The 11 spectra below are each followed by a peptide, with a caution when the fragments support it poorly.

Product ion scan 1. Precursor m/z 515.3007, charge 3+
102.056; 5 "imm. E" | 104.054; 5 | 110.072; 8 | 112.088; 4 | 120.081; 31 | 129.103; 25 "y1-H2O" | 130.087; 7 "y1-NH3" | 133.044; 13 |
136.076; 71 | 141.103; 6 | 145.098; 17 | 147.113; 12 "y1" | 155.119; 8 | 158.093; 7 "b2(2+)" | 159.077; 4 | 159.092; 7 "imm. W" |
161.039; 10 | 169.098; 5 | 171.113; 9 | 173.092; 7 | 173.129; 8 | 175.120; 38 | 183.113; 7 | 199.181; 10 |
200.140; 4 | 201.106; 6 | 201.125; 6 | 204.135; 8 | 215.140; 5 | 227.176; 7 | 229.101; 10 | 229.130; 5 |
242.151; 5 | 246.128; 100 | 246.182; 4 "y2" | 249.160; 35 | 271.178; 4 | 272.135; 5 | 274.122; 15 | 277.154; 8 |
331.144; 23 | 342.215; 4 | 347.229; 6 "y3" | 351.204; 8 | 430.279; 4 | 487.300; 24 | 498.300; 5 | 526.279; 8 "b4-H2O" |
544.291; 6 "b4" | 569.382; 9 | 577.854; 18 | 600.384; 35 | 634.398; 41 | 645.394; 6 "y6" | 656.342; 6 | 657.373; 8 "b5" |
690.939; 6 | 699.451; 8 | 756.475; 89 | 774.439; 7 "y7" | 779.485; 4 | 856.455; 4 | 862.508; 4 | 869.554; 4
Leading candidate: KWQTLIEANITVK
Chance of being right: 90%
Alternatives: none found

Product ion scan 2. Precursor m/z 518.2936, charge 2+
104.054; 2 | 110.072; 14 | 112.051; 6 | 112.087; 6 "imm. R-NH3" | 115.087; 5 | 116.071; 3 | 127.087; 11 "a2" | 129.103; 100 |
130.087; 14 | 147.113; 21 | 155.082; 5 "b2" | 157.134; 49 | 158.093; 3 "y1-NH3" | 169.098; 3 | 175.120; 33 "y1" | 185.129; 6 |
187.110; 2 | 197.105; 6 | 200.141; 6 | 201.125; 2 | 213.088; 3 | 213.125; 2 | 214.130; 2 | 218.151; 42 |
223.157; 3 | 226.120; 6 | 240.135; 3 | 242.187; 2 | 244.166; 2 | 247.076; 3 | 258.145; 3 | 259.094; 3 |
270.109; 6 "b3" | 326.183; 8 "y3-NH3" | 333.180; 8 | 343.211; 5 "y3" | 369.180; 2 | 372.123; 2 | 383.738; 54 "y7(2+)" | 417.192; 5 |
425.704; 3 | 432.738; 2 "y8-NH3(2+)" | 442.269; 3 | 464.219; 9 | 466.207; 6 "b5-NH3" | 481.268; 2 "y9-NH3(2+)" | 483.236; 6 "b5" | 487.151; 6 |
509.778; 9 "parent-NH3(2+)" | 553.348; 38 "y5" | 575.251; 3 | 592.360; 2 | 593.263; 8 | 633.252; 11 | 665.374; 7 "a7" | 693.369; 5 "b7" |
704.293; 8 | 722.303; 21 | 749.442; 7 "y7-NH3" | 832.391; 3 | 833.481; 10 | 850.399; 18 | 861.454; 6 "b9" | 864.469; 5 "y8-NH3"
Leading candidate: GPDGRPLPAR
Chance of being right: 90%
Alternatives: none found

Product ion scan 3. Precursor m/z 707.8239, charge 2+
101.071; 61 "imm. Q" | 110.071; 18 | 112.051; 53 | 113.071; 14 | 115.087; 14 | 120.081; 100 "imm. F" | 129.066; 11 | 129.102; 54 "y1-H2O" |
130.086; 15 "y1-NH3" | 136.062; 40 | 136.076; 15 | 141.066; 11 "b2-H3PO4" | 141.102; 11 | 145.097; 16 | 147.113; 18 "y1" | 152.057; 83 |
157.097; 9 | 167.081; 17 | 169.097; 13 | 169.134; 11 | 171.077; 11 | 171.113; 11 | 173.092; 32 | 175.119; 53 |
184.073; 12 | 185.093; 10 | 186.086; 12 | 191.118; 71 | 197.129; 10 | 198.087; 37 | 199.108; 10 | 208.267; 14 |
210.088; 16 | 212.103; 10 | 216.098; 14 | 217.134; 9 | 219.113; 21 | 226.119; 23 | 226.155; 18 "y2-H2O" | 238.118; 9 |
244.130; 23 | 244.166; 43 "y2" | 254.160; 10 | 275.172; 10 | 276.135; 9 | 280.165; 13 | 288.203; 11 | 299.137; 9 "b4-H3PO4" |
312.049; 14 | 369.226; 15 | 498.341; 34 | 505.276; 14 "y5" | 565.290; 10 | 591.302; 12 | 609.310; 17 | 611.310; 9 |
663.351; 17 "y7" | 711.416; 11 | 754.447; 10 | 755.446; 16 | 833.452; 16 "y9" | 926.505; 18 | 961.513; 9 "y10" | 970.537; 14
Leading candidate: AS(ph)SAGQGLSAGGFPK
Chance of being right: 55%
Alternatives: ASS(ph)AGQGLSAGGFPK [45%]

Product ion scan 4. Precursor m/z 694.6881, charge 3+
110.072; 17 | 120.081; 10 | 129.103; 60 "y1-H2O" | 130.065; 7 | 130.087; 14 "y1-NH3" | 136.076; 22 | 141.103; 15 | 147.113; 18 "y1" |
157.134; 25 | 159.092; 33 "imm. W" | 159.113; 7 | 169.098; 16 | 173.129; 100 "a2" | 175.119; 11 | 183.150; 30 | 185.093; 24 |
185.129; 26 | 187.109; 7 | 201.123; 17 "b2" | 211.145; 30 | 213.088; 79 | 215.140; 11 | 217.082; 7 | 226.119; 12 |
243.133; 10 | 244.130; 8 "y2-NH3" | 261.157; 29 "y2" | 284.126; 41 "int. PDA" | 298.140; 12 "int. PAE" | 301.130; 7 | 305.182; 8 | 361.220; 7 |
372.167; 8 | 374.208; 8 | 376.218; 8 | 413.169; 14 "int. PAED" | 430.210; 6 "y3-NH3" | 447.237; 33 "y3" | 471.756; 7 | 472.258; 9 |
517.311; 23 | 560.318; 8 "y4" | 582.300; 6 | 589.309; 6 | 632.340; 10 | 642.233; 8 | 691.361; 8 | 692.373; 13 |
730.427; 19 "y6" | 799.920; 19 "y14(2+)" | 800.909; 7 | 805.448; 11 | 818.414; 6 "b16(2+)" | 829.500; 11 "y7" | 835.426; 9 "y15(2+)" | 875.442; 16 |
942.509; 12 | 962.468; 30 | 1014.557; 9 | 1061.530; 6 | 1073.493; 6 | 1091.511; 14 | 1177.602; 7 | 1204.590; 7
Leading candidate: SLPDAPAEDNDKVGLIWNK
Chance of being right: 99%
Alternatives: none found

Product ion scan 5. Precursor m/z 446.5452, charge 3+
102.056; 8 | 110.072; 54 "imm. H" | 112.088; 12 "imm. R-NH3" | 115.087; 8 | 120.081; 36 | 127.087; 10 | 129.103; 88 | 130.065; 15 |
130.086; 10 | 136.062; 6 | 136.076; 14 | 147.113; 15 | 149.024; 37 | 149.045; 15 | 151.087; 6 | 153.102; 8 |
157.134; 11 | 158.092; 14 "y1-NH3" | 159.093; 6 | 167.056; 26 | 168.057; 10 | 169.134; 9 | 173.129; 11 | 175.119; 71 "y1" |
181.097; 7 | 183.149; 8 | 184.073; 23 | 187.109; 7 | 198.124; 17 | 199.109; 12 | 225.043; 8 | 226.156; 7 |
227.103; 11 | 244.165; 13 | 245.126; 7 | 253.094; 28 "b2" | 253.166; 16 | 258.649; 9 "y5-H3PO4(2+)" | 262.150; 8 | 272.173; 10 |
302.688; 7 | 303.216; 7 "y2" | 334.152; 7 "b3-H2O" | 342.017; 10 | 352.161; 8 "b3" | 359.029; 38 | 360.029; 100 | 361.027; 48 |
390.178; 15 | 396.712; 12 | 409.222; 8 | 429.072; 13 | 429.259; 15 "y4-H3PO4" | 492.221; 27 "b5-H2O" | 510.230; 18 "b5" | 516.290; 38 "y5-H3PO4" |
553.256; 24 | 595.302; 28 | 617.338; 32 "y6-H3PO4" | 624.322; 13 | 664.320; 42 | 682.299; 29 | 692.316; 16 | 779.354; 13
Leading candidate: HDVGTLTSGS(ph)KR
Chance of being right: 75%
Alternatives: HDVGTLTS(ph)GSKR [20%]

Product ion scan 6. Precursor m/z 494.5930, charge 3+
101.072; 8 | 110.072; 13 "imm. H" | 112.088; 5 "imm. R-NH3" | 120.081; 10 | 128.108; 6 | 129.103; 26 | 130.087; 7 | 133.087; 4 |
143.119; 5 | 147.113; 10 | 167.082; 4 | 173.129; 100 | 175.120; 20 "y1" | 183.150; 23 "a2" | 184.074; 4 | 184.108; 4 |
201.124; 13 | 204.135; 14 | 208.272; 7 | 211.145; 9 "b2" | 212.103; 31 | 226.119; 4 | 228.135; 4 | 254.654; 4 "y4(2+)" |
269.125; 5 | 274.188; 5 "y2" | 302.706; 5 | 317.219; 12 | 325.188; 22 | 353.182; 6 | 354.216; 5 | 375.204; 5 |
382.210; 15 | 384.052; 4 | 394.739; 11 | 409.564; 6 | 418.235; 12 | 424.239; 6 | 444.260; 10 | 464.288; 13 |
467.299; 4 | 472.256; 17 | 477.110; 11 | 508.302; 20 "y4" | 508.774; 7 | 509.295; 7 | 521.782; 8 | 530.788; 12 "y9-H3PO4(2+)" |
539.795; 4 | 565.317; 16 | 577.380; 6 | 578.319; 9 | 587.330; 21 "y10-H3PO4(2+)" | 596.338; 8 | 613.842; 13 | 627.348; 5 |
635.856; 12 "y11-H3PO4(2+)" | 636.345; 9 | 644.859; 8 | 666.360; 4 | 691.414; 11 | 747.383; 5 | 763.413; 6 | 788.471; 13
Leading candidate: IPLERPTS(ph)PHVR
Chance of being right: 85%
Alternatives: IPLERPT(ph)SPHVR [10%]

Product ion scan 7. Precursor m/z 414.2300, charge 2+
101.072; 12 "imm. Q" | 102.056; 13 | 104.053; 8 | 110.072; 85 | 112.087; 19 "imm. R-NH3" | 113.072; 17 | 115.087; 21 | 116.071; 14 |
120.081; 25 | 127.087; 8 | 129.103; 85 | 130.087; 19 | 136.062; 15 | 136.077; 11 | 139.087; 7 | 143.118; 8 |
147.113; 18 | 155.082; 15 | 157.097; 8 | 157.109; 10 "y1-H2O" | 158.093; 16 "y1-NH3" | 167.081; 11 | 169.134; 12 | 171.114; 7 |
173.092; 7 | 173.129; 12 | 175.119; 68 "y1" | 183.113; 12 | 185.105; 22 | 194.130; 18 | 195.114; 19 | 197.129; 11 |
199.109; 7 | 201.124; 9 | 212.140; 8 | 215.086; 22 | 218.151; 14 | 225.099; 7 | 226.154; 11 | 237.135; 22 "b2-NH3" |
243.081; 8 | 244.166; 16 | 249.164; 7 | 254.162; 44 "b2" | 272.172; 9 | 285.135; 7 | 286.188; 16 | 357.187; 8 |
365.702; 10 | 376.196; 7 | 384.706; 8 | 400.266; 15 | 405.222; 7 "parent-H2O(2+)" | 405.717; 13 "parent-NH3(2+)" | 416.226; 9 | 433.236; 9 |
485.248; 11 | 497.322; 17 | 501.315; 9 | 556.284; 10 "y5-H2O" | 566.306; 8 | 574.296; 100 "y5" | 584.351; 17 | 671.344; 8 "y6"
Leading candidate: RPPSSQR
Chance of being right: 60%
Alternatives: none found

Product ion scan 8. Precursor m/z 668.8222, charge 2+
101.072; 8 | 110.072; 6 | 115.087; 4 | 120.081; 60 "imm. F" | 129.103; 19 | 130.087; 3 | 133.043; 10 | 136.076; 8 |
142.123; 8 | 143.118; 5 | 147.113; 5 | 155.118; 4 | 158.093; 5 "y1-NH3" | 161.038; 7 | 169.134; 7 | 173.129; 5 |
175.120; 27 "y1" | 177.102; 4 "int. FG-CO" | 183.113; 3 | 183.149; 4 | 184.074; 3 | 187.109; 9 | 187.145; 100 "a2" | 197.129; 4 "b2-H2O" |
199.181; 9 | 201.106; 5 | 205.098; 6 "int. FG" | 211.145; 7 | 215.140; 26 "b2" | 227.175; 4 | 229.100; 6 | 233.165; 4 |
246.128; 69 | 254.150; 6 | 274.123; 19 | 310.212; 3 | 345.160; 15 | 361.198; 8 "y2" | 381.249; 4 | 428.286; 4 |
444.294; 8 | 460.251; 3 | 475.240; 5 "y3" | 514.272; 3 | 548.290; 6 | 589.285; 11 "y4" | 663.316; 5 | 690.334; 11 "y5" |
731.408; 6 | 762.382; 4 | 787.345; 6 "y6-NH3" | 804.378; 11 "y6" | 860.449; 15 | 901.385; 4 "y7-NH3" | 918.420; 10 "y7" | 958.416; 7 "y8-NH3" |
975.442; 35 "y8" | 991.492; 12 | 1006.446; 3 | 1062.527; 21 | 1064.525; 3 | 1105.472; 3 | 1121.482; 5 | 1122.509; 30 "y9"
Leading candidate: TLFGNNTNNWR
Chance of being right: 99%
Alternatives: none found

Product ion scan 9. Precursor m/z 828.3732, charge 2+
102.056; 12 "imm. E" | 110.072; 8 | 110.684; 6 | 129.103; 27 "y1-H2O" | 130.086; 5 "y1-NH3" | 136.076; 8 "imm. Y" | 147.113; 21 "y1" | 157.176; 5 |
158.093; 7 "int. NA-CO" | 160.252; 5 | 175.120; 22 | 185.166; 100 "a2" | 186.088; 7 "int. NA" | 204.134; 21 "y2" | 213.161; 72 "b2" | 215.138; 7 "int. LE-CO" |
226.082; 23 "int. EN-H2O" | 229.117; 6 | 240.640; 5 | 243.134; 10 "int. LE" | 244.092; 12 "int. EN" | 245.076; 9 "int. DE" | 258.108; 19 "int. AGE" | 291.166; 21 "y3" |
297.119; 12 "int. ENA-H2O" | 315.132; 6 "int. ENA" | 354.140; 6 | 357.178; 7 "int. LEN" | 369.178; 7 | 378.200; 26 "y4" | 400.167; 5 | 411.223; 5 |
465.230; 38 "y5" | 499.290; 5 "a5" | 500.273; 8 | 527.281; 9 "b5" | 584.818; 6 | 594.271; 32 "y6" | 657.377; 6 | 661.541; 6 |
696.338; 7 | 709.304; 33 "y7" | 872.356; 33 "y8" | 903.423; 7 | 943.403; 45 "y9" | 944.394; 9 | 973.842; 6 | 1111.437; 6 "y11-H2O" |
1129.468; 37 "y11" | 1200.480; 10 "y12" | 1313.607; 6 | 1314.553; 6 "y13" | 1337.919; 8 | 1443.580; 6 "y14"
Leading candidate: VLENAGEAYDESSSGK
Chance of being right: 99%
Alternatives: none found

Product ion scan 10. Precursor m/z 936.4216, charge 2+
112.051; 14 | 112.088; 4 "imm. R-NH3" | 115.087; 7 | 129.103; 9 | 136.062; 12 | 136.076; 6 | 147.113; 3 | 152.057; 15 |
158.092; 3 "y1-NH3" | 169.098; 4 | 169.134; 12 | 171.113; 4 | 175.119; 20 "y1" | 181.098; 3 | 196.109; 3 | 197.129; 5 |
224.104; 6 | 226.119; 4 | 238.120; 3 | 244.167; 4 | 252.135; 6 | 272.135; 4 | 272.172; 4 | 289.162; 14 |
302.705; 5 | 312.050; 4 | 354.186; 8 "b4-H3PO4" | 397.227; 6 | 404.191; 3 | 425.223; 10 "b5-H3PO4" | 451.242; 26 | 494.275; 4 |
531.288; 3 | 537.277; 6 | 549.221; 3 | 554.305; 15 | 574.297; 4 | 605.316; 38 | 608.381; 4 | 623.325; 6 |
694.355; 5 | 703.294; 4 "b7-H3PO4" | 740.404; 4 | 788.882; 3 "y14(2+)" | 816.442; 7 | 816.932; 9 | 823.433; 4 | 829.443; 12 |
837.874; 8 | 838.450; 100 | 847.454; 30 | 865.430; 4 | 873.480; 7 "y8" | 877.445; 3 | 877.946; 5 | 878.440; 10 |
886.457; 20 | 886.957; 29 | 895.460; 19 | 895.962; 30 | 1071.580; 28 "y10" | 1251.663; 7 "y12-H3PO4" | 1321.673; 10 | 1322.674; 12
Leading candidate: AGS(ph)RAPT(ph)PTPTQTLTGR
Chance of being right: 75%
Alternatives: AGS(ph)RAPTPT(ph)PTQTLTGR [10%]

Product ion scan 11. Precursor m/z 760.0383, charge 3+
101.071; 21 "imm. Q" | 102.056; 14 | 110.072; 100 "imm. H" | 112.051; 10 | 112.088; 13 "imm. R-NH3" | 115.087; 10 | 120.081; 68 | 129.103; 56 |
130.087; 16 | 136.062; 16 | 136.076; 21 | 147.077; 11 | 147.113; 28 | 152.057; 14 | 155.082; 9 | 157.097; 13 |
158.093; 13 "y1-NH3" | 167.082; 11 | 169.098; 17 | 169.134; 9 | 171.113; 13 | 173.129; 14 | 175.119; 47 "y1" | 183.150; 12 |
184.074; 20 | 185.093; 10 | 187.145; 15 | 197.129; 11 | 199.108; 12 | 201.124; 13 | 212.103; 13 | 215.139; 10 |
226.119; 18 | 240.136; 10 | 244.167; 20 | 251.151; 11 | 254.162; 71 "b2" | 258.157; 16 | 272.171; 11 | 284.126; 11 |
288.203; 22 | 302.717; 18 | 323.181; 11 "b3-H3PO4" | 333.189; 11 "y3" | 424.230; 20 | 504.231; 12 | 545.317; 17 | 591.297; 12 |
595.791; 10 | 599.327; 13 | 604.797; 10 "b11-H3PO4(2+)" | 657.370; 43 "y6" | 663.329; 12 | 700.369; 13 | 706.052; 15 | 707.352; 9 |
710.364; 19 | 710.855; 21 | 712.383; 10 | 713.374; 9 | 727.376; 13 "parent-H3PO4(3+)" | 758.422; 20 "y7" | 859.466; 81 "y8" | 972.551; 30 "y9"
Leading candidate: RPS(ph)M(ox)LVSQSSHLTTPQVASR
Chance of being right: 35%
Alternatives: RPSM(ox)LVSQSS(ph)HLTTPQVASR [25%]; RPSM(ox)LVSQS(ph)SHLTTPQVASR [15%]; RPSM(ox)LVS(ph)QSSHLTTPQVASR [15%]

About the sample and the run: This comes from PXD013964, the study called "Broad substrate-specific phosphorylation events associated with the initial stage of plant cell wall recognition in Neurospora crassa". Sample species: Neurospora crassa. The digesting enzyme was trypsin. The mass spectrometer used for acquisition was Q Exactive.